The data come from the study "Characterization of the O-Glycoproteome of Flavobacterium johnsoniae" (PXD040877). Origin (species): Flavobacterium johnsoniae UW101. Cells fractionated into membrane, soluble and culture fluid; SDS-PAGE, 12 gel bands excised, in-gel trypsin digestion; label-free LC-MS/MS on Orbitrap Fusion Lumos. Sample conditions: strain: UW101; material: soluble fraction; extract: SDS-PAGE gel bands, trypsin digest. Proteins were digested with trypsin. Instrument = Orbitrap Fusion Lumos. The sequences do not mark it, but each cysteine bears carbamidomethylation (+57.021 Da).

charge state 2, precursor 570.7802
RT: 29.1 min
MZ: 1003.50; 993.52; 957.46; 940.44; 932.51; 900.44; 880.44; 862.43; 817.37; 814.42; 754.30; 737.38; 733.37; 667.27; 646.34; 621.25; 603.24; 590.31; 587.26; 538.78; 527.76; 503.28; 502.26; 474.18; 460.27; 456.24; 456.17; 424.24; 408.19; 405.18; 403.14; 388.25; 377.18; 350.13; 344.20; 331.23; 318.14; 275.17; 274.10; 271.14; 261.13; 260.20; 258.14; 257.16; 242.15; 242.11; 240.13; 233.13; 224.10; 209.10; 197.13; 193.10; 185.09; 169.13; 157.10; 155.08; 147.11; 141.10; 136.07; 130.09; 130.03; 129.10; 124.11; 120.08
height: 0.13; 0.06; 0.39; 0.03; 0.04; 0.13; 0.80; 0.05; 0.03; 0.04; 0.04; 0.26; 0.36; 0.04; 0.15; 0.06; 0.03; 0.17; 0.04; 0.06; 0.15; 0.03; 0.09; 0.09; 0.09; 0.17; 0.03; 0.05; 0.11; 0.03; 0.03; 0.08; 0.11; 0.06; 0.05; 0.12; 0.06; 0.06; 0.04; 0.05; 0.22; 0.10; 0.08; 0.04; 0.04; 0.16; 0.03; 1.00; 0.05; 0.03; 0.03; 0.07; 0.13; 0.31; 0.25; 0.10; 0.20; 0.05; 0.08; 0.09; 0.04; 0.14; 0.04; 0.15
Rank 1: M[+15.9949]IFSGEEALK
Chance of being right: 99%
Modifications: oxidation on M1 | Molecular formula: C50H81N11O17S | Monoisotopic mass: 1139.5533 Da | Mass error: -6.5 ppm | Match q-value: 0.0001 | Species: Flavobacterium johnsoniae
Matched peaks: Imm-F = 120.08, y1-H2O = 129.10, y1-NH3 = 130.09, y1 = 147.11, b2-CH4SO = 197.13, a2 = 233.13, y2 = 260.20, b2 = 261.13, SGE internal = 274.10, y3 = 331.23, b3-CH4SO = 344.20, SGEE internal = 403.14, b3 = 408.19, y4 = 460.27, p-CH4SO^2 = 538.78, y6 = 646.34, y7 = 733.37, b8-CH4SO = 817.37, y8-H2O = 862.43, y8 = 880.44, y9 = 993.52